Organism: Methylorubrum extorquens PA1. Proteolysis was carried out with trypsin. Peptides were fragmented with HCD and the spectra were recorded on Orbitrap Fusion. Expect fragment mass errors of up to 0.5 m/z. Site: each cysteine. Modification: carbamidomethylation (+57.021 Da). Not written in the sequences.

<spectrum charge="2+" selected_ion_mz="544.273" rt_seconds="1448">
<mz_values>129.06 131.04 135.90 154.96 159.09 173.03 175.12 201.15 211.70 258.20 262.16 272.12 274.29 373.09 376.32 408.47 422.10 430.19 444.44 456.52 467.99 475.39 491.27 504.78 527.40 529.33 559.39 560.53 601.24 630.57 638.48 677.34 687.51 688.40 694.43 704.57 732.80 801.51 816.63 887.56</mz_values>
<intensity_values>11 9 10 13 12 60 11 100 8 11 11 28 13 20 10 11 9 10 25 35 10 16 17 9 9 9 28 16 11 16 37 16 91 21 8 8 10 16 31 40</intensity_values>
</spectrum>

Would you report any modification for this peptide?
No.

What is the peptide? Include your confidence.
AEAEGADAVVR (almost certain)

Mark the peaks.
{"175.12": "y1", "274.29": "y2", "444.44": "y4", "559.39": "y5", "630.57": "y6", "687.51": "y7", "816.63": "y8", "887.56": "y9", "201.15": "b2", "272.12": "b3", "529.33": "b6", "173.03": "a2", "688.40": "y7 iso1"}